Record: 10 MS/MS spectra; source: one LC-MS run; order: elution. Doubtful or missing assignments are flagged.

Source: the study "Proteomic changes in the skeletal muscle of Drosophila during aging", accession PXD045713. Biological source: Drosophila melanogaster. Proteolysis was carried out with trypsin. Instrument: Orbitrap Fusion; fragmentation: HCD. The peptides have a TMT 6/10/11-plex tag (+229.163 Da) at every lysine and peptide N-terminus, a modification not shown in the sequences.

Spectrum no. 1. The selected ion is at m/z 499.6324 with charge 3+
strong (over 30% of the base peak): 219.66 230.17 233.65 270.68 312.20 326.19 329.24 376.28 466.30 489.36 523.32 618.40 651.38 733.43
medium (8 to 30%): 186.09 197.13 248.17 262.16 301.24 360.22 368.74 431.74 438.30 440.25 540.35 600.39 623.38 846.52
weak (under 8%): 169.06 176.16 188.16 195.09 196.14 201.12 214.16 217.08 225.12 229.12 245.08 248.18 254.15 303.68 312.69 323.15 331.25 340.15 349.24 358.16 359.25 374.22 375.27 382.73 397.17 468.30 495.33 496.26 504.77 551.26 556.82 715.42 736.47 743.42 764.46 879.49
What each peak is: GQ internal (186.09), HG internal (195.09), ID-CO internal (201.12), DE-CO internal (217.08), ID internal (229.12), tag ion (230.17), b2(2+) (233.65), DE internal (245.08), b3(2+) (262.16), a1 (301.24), HGQ internal (323.15), b4(2+) (326.19), b1 (329.24), IDE-H2O internal (340.15), IDE internal (358.16), y1-NH3 (359.25), b5-NH3(2+) (374.22), y1 (376.28), b5(2+) (382.73), b6-NH3(2+) (431.74), a2 (438.30), b6(2+) (440.25), b2 (466.30), y2 (489.36), a3 (495.33), b7-NH3(2+) (496.26), b7(2+) (504.77), b3 (523.32), y3-H2O (600.39), y3 (618.40), a4 (623.38), b4 (651.38), y4-H2O (715.42), y4 (733.43), a5 (736.47), b5 (764.46), y5 (846.52), b6 (879.49)
Hits:
- VHGQIDELK: high
Precursor error: -0.7 ppm | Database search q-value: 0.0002

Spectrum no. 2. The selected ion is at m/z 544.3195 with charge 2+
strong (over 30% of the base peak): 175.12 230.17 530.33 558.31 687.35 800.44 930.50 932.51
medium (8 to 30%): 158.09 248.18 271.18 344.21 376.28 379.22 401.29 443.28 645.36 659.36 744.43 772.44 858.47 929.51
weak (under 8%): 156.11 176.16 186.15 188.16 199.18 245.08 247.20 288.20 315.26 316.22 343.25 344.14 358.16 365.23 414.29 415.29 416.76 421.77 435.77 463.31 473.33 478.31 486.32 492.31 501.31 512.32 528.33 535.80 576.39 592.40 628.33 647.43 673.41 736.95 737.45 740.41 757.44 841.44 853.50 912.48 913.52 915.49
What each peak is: y1-NH3 (158.09), y1 (175.12), tag ion (230.17), DE internal (245.08), y2-NH3 (271.18), y2 (288.20), a1 (316.22), VDE internal (344.14), b1 (344.21), DEI internal (358.16), y3 (401.29), a2 (415.29), b2 (443.28), y4-H2O (512.32), y4 (530.33), prec-NH3(2+) (535.80), b3 (558.31), y5-NH3 (628.33), y5 (645.36), a4 (659.36), b4 (687.35), y6 (744.43), a5 (772.44), b5 (800.44), b6 (913.52)
Hits:
- NVDEILR: medium
- NVDELLR: very low
The sequence fits with Ile and with Leu.

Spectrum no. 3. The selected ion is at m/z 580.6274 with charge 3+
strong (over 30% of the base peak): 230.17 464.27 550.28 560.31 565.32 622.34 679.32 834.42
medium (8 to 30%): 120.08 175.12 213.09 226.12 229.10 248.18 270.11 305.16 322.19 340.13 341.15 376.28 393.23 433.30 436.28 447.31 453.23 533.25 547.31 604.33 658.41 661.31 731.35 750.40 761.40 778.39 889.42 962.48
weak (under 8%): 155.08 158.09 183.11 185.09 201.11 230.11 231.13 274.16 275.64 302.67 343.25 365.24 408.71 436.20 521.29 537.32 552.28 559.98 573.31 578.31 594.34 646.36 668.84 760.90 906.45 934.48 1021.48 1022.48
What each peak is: F immonium (120.08), GP internal (155.08), y1-NH3 (158.09), y1 (175.12), PD-CO internal (185.09), PM-CO internal (201.11), PD internal (213.09), PM internal (229.10), ATG internal (230.11), tag ion (230.17), GPD internal (270.11), y4(2+) (275.64), y2-NH3 (305.16), y2 (322.19), PDQ internal (341.15), a1 (365.24), b1 (393.23), y3-NH3 (436.20), a2 (436.28), y3 (453.23), b2 (464.27), y4-NH3 (533.25), a3 (537.32), b3-H2O (547.31), y4 (550.28), b3 (565.32), a4 (594.34), b4-H2O (604.33), b4 (622.34), y5-H2O (661.31), y5 (679.32), y6 (778.39), b6 (834.42), y7-NH3 (889.42), y7 (906.45), a7 (934.48), b7 (962.48), y8 (1021.48), y8 isotope (1022.48)
Hits:
- YATGPDQVEPMFR: high
Precursor error: +3.0 ppm | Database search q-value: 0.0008

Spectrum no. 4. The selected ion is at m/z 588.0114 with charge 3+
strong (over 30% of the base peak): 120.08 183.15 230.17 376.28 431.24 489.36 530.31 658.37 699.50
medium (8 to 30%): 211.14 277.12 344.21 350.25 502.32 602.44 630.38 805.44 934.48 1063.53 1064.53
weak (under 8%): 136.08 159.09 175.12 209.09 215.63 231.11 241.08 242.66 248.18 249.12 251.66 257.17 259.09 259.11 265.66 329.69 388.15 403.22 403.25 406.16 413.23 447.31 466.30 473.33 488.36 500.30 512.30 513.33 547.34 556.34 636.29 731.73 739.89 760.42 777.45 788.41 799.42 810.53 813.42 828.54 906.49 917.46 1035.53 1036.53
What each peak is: F immonium (120.08), PI-CO internal (183.15), PI internal (211.14), tag ion (230.17), EE-H2O internal (241.08), FE-CO internal (249.12), EE internal (259.09), FE-H2O internal (259.11), FE internal (277.12), b1 (344.21), y4(2+) (350.25), y1 (376.28), FEE-H2O internal (388.15), a2 (403.25), FEE internal (406.16), b2-H2O (413.23), b2 (431.24), y2 (489.36), a3 (502.32), b3-H2O (512.30), b3 (530.31), y3 (602.44), a4 (630.38), b4 (658.37), y4 (699.50), a5 (777.45), b5-NH3 (788.41), b5 (805.44), y5-H2O (810.53), y5 (828.54), a6 (906.49), b6-NH3 (917.46), b6 (934.48), a7 (1035.53), a7 isotope (1036.53), b7 (1063.53), b7 isotope (1064.53)
Hits:
- NSVQFEEPIIK: high
Precursor error: +2.6 ppm | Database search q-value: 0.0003

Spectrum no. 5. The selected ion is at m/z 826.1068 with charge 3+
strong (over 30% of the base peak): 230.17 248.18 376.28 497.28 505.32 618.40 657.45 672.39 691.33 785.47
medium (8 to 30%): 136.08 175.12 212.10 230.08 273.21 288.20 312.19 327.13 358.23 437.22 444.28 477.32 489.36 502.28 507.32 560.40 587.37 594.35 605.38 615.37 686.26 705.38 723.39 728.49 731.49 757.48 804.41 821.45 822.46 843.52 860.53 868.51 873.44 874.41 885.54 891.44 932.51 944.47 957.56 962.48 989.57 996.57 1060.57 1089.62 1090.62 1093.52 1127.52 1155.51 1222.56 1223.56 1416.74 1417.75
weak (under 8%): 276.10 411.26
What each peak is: PGG internal (212.10), GGD internal (230.08), tag ion (230.17), a1 (273.21), PGGD internal (327.13), b2 (358.23), y1 (376.28), b4 (502.28), y2 (505.32), a5 (587.37), b5 (615.37), y3 (618.40), b6 (672.39), y4 (731.49), a7 (757.48), b7 (785.47), y5 (860.53), b8-CH4SO (868.51), b8 (932.51), y6 (989.57), b9-CH4SO (996.57), b9 (1060.57), y7 (1090.62), y11 (1416.74), y11 isotope (1417.75)
Hits:
- AGGSLGLM(+15.99)QPGGDTEELLEK: high
Precursor error: +2.1 ppm | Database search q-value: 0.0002

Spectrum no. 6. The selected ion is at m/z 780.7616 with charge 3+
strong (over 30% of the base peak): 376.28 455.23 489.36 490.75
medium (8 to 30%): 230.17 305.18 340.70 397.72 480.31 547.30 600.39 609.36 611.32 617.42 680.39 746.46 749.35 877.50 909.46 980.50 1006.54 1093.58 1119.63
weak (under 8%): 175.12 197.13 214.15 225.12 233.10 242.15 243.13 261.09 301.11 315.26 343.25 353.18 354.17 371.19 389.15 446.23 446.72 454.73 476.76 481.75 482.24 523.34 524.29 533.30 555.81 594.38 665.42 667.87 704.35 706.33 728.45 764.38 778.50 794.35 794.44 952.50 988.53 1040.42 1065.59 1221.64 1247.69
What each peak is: LQ-CO internal (214.15), LE-H2O internal (225.12), tag ion (230.17), EM-CO internal (233.10), LQ internal (242.15), LE internal (243.13), EM internal (261.09), AND internal (301.11), b3(2+) (305.18), a1 (315.26), b4(2+) (340.70), b1 (343.25), QLE-H2O internal (353.18), QLE internal (371.19), y1 (376.28), MEQ internal (389.15), b5(2+) (397.72), b6-H2O(2+) (446.23), b6-NH3(2+) (446.72), b6(2+) (455.23), b2 (480.31), b7-H2O(2+) (481.75), b7-NH3(2+) (482.24), y2 (489.36), b7(2+) (490.75), b8(2+) (547.30), y3-NH3 (600.39), b3 (609.36), b9(2+) (611.32), y3 (617.42), b10(2+) (667.87), b4 (680.39), y4-H2O (728.45), y4 (746.46), b5 (794.44), y5 (877.50), b6 (909.46), a7 (952.50), b7 (980.50), y6-H2O (988.53), y6 (1006.54), a8 (1065.59), b8 (1093.58), y7 (1119.63), b9 (1221.64), y8 (1247.69)
Hits:
- LHEANDALQLEMEQLK: high
Precursor error: +2.9 ppm | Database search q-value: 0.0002
Probable second peptide in the scan: M(+15.99)ATSGANDEDEVVIAAFK [z=3] - y2 (523.34), y3 (594.38), y4 (665.42), b6 (764.38), y5 (778.50)

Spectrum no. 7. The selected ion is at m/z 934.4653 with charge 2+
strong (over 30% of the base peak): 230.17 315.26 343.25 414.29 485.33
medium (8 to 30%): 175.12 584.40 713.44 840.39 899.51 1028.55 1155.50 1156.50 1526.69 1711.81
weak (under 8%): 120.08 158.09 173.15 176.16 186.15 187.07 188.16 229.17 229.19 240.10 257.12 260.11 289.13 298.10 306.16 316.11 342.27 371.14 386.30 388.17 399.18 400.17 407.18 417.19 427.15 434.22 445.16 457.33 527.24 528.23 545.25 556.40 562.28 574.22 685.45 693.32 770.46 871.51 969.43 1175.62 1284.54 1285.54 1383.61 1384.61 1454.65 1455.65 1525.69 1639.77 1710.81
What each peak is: F immonium (120.08), y1-NH3 (158.09), y1 (175.12), EG internal (187.07), tag ion (230.17), QQ internal (257.12), MQ internal (260.11), y2-NH3 (289.13), EGE-H2O internal (298.10), y2 (306.16), a1 (315.26), EGE internal (316.11), b1 (343.25), a2 (386.30), MQQ internal (388.17), FMQ internal (407.18), b2 (414.29), y3-NH3 (417.19), y3 (434.22), EGEE internal (445.16), a3 (457.33), b3 (485.33), y4-NH3 (545.25), a4 (556.40), y4 (562.28), b4 (584.40), a5 (685.45), y5 (693.32), b5 (713.44), b6 (770.46), y6 (840.39), a7 (871.51), b7 (899.51), y7 (969.43), b8 (1028.55), y9 (1155.50), y9 isotope (1156.50), b9 (1175.62), y10 (1284.54), y10 isotope (1285.54), y11 (1383.61), y11 isotope (1384.61), y12 (1454.65), y12 isotope (1455.65), y13 (1525.69), y13 isotope (1526.69)
Hits:
- IAAVEGEEFMQQMR: high
Precursor error: -0.6 ppm | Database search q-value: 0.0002

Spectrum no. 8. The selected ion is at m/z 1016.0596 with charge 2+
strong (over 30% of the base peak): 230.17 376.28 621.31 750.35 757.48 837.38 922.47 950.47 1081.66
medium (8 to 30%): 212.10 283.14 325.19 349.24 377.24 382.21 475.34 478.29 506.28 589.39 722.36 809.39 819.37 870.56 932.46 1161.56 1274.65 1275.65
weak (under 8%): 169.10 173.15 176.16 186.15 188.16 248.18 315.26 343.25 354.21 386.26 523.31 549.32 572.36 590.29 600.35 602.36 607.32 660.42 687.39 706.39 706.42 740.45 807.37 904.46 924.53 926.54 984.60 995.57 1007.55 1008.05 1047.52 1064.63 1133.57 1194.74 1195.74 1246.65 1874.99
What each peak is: PA internal (169.10), PN internal (212.10), tag ion (230.17), PAN internal (283.14), LPN internal (325.19), a1 (349.24), y1 (376.28), b1 (377.24), PANV internal (382.21), y2 (475.34), a2 (478.29), b2 (506.28), y3-NH3 (572.36), y3 (589.39), PNLPAN internal (607.32), b3 (621.31), y4 (660.42), a4 (722.36), y5-NH3 (740.45), b4 (750.35), y5 (757.48), a5 (809.39), b5-H2O (819.37), b5 (837.38), y6 (870.56), a6 (922.47), b6-H2O (932.46), b6 (950.47), y7 (984.60), prec-NH3(2+) (1007.55), prec-NH3(2+) isotope (1008.05), b7 (1047.52), y8-NH3 (1064.63), y8 (1081.66), a8 (1133.57), b8 (1161.56), y9 (1194.74), y9 isotope (1195.74), a9 (1246.65), b9 (1274.65), b9 isotope (1275.65)
Hits:
- FEDESLPNLPANVK: high
Precursor error: -2.1 ppm | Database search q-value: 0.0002

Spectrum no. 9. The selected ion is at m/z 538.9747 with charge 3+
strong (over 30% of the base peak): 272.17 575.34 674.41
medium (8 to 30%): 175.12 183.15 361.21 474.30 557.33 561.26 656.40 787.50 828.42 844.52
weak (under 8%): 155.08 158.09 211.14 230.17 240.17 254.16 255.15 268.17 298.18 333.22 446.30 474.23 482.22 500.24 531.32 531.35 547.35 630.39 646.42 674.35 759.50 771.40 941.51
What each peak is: GP internal (155.08), y1-NH3 (158.09), y1 (175.12), PI-CO internal (183.15), PI internal (211.14), tag ion (230.17), y2-H2O (254.16), y2-NH3 (255.15), LGP internal (268.17), y2 (272.17), PIS internal (298.18), a1 (333.22), b1 (361.21), a2 (446.30), y4 (474.23), b2 (474.30), PISSD internal (500.24), a3 (547.35), b3-H2O (557.33), y5 (561.26), b3 (575.34), a4 (646.42), b4-H2O (656.40), y6 (674.35), b4 (674.41), a5 (759.50), y7 (771.40), b5 (787.50), y8 (828.42), b6 (844.52), y9 (941.51)
Hits:
- MLTVLGPISSDPR: high
Precursor error: +0.6 ppm | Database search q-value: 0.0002

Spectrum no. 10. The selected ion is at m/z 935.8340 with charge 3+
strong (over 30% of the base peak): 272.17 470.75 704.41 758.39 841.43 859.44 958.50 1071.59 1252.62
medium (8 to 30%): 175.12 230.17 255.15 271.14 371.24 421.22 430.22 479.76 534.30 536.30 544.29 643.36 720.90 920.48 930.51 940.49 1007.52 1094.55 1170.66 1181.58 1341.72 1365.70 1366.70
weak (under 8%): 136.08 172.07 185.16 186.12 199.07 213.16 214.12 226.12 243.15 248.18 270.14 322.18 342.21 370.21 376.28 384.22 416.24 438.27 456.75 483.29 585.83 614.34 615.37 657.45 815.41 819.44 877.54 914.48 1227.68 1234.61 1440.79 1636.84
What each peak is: Y immonium (136.08), GN internal (172.07), y1 (175.12), VI-CO internal (185.16), y3(2+) (186.12), VI internal (213.16), NV internal (214.12), tag ion (230.17), y2-NH3 (255.15), VGN internal (271.14), y2 (272.17), VGNV internal (370.21), y3 (371.24), IVGN internal (384.22), b2 (416.24), y4 (534.30), b3 (544.29), a4 (615.37), b4 (643.36), y6 (704.41), b5 (758.39), y7 (819.44), b6-H2O (841.43), b6 (859.44), y8 (920.48), a7 (930.51), b7-H2O (940.49), b7 (958.50), y9 (1007.52), b8 (1071.59), y10 (1094.55), b9 (1170.66), y11 (1181.58), b10 (1227.68), y12-H2O (1234.61), y12 (1252.62), b11 (1341.72), y13 (1365.70), y13 isotope (1366.70), b12 (1440.79)
Hits:
- GEQVDTVIVGNVIASSSTDGIYVPR: high
Precursor error: +1.5 ppm | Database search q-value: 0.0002